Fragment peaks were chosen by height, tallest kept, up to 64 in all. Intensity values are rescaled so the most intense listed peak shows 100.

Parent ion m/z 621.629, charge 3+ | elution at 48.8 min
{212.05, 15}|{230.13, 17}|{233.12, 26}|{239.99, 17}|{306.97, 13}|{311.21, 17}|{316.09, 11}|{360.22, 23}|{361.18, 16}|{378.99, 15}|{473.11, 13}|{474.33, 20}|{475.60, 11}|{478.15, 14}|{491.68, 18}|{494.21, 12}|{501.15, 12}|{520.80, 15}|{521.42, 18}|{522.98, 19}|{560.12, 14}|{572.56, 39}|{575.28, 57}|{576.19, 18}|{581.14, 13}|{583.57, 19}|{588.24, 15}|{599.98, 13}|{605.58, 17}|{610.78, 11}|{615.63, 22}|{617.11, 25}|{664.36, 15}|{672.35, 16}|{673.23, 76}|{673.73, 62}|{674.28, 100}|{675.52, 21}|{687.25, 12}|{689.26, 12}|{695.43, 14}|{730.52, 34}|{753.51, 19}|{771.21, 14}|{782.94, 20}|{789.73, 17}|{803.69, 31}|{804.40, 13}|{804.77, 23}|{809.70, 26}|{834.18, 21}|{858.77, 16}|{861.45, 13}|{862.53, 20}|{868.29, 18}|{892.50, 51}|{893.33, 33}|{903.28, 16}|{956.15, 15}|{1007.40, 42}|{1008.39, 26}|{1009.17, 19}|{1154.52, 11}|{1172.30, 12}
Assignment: QEFIGGSHDSMVTLEGR (0.99)
PTMs: none; Formula: C78H123N23O28S; Matched intensity: 39%; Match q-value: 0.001; Precursor neutral mass: 1861.865 Da; Termini: one end was not made by the enzyme; Order taken from the database: F3-I4, G5-S7, S10-M11, V12-T13, L14-R17
Peaks accounted for: 230.13 = a2 | 239.99 = b2-H2O | 474.33 = y4 | 501.15 = b4-NH3 | 572.56 = y10²⁺ | 575.28 = y5 or b5 | 673.23 = y13²⁺ | 674.28 = y6 | 695.43 = b13²⁺ | 803.69 = y15²⁺ | 868.29 = y16²⁺ | 892.50 = y8 | 893.33 = y8 M+1 | 1007.40 = y9 | 1008.39 = y9 M+1

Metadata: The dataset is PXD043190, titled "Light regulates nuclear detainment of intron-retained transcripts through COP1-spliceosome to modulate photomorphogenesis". The biological source of the sample is Arabidopsis thaliana. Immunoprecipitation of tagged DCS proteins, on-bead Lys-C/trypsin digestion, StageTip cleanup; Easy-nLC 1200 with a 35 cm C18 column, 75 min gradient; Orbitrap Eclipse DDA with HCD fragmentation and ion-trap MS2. Experimental condition: genotype: DCS6 overexpression (YFP tag); treatment: immunoprecipitation bait DCS6 (YFP tag). Enzyme: trypsin. Peptide fragmentation: HCD. The fragment scans are low resolution (about ±0.5 m/z).